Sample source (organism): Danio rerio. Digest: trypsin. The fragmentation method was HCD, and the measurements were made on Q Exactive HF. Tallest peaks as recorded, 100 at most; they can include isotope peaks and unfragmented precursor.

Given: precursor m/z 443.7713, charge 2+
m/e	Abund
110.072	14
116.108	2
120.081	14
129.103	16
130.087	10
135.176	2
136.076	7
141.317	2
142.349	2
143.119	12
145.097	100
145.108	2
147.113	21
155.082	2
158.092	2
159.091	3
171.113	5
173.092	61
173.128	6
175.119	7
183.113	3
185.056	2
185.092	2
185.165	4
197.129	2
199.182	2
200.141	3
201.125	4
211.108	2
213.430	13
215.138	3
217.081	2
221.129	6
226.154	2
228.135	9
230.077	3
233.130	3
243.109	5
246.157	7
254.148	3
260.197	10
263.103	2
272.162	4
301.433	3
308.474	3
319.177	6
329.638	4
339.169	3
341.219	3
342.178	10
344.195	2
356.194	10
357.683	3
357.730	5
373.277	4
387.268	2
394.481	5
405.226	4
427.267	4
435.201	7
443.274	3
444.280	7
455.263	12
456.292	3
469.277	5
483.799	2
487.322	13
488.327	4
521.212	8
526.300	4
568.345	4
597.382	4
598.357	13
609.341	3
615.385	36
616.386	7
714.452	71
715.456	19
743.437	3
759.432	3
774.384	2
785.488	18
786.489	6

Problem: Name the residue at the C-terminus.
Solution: It is lysine (K).

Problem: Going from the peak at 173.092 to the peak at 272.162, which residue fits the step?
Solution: Here the gap is 99.070, a match for valine (V) with its residue mass of 99.068.

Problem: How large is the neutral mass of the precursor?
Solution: M = (m/z − 1.00728) × 2 = 885.528 Da.

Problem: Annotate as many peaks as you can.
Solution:
y1+ +K	147.113
y2+ +I	260.197
y3+ +L	373.277
y4+ +N	487.322
y5+ +Q	615.385
y6+ +V	714.452
y6++	357.730
y7+ +A	785.488
b2+ +TA	173.092
b3+ +V	272.162
y1-H2O+	129.103
y1-NH3+	130.087
y5-NH3+	598.357
b2-H2O+	155.082
b3-H2O+	254.148
b6-H2O+	609.341
a2+	145.097
int. AV-CO	143.119
int. AV	171.113
int. VQ-CO	200.141
int. VQ	228.135
int. QN	243.109
int. NLI	341.219
int. VQN	342.178
int. QNL	356.194
int. VQNL	455.263
int. QNLI	469.277
y4+ isotope	488.327
y5+ isotope	616.386
y6+ isotope	715.456
y7+ isotope	786.489

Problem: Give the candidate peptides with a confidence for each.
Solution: TAVQNLIK (prob. 0.99)

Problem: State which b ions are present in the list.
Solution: b2 and b3.

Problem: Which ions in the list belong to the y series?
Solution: y1, y2, y3, y4, y5, y6 and y7.

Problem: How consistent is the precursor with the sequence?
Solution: Theoretical m/z 443.7715; mass error -0.4 ppm.